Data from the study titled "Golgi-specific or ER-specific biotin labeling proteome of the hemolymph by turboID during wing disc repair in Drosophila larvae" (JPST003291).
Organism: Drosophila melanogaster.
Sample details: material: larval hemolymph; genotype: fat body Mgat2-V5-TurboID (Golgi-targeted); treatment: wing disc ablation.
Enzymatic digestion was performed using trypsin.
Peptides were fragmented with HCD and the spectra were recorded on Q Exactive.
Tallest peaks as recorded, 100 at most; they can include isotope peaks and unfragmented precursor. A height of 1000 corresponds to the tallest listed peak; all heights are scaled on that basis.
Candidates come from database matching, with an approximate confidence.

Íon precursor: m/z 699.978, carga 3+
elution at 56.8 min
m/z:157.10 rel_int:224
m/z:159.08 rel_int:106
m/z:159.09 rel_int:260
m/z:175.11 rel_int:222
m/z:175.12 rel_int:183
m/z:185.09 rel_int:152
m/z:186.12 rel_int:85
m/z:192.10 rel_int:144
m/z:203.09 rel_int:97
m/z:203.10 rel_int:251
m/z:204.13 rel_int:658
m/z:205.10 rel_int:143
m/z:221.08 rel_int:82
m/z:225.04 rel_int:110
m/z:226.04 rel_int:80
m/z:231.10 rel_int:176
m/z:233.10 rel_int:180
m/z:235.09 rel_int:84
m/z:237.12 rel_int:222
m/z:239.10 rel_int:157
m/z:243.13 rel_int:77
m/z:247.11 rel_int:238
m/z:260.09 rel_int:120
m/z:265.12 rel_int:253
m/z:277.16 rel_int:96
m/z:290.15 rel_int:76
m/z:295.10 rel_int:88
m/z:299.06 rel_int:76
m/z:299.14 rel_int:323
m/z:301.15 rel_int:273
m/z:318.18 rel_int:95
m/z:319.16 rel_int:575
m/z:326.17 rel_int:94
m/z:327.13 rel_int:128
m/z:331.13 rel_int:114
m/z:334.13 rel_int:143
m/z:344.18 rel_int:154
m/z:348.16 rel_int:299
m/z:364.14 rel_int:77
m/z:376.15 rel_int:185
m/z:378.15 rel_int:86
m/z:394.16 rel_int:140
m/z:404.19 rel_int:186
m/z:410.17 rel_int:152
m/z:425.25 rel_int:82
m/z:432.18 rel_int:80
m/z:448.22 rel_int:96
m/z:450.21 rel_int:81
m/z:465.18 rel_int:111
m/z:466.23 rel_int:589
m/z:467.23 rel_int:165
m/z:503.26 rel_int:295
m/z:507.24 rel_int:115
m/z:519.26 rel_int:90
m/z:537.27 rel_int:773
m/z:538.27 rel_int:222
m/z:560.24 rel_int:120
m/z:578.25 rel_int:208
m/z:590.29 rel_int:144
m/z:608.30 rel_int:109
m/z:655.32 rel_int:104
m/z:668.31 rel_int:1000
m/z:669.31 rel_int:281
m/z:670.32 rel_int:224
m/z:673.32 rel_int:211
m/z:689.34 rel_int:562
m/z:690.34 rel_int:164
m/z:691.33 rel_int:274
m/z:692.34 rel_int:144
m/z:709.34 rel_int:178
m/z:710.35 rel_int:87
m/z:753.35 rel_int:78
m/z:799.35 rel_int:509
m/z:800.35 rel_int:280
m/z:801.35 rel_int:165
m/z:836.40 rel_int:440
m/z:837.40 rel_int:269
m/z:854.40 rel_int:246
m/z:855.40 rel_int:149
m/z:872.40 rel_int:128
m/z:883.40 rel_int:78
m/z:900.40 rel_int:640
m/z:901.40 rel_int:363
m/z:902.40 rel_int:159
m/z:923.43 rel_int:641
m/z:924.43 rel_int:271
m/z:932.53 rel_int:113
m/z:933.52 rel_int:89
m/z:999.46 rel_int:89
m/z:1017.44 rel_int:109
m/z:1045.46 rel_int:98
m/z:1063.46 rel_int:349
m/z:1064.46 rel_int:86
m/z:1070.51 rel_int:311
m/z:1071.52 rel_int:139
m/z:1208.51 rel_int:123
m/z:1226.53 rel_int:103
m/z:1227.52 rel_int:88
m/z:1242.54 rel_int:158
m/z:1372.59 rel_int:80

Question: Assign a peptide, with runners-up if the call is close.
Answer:
* TTYTELYYYTMMAFDGK: firm, 99%

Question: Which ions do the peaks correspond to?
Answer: a2 (175.11), b2-H2O (185.09), y2-H2O (186.12), int. MA (203.09), b2 (203.10), y2 (204.13), int. TM-CO (205.10), int. TE (231.10), int. TM (233.10), int. TY-CO (237.12), int. EL (243.13), int. TY-H2O (247.11), int. TY (265.12), int. LY (277.16), int. YY-CO (299.14), y3-H2O (301.15), y3 (319.16), int. TEL-H2O (326.17), int. YY (327.13), int. TEL (344.18), b3-H2O (348.16), int. TMM (364.14), int. YTE-H2O (376.15), int. YTE (394.16), y4-H2O (448.22), int. MAFD (465.18), y4 (466.23), y4 M+1 (467.23), int. YTEL (507.24), y5-H2O (519.26), y5 (537.27), y5 M+1 (538.27), b5-H2O (578.25), y6 (668.31), y6 M+1 (669.31), y6 M+2 (670.32), b6-H2O (691.33), b6-H2O M+1 (692.34), b6 (709.34), b6 M+1 (710.35), y7 (799.35), y7 M+1 (800.35), y7 M+2 (801.35), b7-H2O (854.40), b7-H2O M+1 (855.40), b7 (872.40), y8 (900.40), y8 M+1 (901.40), y8 M+2 (902.40), y9-H2O (1045.46), y9 (1063.46), y9 M+1 (1064.46), y10-H2O (1208.51), y10 (1226.53)
Likely co-fragmented peptide: ASGDFSFWVNDR, 2+, precursor 700.81. Ions: b2 (159.08), y1 (175.12), y2 (290.15), b4 (331.13), y3 (404.19), y4 (503.26), y5 (689.34), y6 (836.40), y7 (923.43), y8 (1070.51)